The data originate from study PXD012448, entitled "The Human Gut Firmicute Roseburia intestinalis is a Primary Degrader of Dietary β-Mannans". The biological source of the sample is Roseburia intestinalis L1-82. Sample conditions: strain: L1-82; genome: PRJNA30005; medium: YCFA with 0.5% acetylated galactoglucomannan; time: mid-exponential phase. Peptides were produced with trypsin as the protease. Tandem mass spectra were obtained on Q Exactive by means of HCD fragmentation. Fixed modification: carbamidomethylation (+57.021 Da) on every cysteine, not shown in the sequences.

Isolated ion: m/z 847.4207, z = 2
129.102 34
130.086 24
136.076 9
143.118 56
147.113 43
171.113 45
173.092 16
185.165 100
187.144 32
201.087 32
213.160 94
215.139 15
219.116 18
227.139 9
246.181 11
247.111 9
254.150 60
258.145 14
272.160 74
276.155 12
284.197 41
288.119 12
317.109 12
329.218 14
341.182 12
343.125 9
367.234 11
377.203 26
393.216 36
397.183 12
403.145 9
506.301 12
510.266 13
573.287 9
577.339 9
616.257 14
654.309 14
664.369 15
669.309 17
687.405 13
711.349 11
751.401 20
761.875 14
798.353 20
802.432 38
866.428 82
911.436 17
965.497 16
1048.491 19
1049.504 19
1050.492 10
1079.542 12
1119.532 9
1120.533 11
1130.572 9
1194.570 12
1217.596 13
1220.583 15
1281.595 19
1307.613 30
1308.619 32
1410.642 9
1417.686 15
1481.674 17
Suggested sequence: IVAESDNVN[Deamidated]SSAIM[Oxidation]VK (0.99)
Explained intensity: 59% | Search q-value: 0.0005 | Organism: Roseburia intestinalis | Order not shown by the fragments: I1-V2
Ions assigned: 185.165 (a2), 213.160 (b2), 866.428 (y8), 272.160 (internal SAI), 254.150 (internal SAI-18), 147.113 (y1), 284.197 (b3), 802.432 (y8-64), 393.216 (y3), 129.102 (y1-18), 130.086 (y1-17), 751.401 (y7), 1281.595 (y12), 1481.674 (y14), 965.497 (y9), 664.369 (y6), 1417.686 (y14-64), 329.218 (y3-64), 1217.596 (y12-64), 687.405 (y7-64), 1194.570 (y11), 1079.542 (y10), 317.109 (internal SDN), 288.119 (internal AES), 506.301 (y4), 246.181 (y2), 577.339 (y5), 1410.642 (y13), 1130.572 (y11-64), 403.145 (internal AESD)